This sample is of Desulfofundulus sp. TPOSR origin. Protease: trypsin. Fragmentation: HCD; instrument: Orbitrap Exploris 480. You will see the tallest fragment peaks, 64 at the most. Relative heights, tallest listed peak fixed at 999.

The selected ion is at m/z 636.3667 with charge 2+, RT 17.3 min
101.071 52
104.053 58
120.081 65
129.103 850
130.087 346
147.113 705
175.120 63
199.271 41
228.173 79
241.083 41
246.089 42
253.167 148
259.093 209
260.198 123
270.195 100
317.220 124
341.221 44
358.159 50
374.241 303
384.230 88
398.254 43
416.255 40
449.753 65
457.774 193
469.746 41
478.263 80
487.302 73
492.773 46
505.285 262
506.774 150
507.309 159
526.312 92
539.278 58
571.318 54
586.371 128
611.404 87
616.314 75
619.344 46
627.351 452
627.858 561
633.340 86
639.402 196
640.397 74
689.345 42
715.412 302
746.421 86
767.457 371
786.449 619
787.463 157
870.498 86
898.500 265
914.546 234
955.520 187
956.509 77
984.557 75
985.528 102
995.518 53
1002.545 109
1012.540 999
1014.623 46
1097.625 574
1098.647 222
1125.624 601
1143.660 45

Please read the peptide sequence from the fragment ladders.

The neutral mass is 1270.719 Da for the 2+ precursor at m/z 636.3667.

y ladder as read from the C-terminus, with water plus a proton (19.018) as the base:
y1 147.113: +128.095 = K
y2 260.198: +113.085 = L/I
y3 317.220: +57.022 = G
y4 374.241: +57.021 = G
y5 505.285: +131.044 = M
y6 633.340: +128.055 = Q
y7 746.421: +113.081 = L/I
y9 1002.545: +256.124 = a gap consistent with Q + Q
MH+ minus the last y ion: 269.18 = possibly L/I + R (order not shown)

b series (read from the N-terminus; start 1.007, a proton):
b2 270.195: +269.188 = possibly L/I + R (order not shown)
b3 398.254: +128.059 = Q
b4 526.312: +128.058 = Q
b5 639.402: +113.090 = L/I
b6 767.457: +128.055 = Q
b7 898.500: +131.043 = M
b8 955.520: +57.020 = G
b9 1012.540: +57.020 = G
b10 1125.624: +113.084 = L/I
Going from the last b ion to the whole peptide (MH+ minus water): 128.09 = K

From these steps alone: (269.188 Da)QQLQMGGLK. Each L may be isoleucine.

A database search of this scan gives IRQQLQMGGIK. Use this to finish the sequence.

The gap of 269.188 is IR, calculated 269.185.
The peptide's calculated mass is 1270.718 Da.

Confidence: secure
Assignments: 147.11 is y1, 260.20 is y2, 317.22 is y3, 374.24 is y4, 505.29 is y5, 633.34 is y6, 746.42 is y7, 1002.55 is y9, 270.20 is b2, 398.25 is b3, 526.31 is b4, 639.40 is b5, 767.46 is b6, 384.23 is b6 2+, 898.50 is b7, 449.75 is b7 2+, 955.52 is b8, 478.26 is b8 2+, 1012.54 is b9, 506.77 is b9 2+, 1125.62 is b10, 129.10 is y1-H2O, 130.09 is y1-NH3, 616.31 is y6-NH3, 985.53 is y9-NH3, 571.32 is y10-NH3 2+, 253.17 is b2-NH3, 469.75 is b8-NH3 2+, 995.52 is b9-NH3, 611.40 is a5, 870.50 is a7, 1097.63 is a10, 627.86 is prec-NH3 2+, 101.07 is imm. Q, 104.05 is imm. M
Likely co-fragmented peptide: EEVKAEVAQLR [z=2] - 175.12 is y1, 259.09 is b2, 487.30 is y4, 586.37 is y5, 715.41 is y6, 786.45 is y7, 914.55 is y8